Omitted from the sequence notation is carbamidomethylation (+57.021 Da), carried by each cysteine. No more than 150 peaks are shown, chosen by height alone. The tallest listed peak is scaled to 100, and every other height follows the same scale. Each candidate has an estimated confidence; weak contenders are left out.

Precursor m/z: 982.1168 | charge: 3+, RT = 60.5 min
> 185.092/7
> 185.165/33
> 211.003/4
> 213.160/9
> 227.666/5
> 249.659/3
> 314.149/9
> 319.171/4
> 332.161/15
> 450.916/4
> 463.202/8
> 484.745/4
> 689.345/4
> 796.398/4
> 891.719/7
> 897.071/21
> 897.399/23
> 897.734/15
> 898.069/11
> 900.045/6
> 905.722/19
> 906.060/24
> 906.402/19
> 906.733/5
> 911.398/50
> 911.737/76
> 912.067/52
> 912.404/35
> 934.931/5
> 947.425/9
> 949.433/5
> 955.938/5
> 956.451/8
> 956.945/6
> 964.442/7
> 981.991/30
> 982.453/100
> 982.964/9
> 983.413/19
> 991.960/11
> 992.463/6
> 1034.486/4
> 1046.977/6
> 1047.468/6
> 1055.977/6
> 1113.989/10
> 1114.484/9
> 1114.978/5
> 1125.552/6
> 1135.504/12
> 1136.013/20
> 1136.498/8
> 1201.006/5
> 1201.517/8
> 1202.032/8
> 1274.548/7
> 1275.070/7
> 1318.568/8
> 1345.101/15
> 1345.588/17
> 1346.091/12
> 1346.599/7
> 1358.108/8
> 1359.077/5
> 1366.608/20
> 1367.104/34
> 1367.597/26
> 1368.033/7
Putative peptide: not identified
Observed mass: 2943.329 Da

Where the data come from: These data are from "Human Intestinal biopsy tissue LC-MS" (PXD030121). The sample was sourced from Homo sapiens. Sample conditions: material: colon biopsy tissue; clinical group: severe ulcerative colitis; treatment: none (no infliximab history). The digestion used trypsin. Instrument and fragmentation method: Orbitrap Exploris 480, HCD.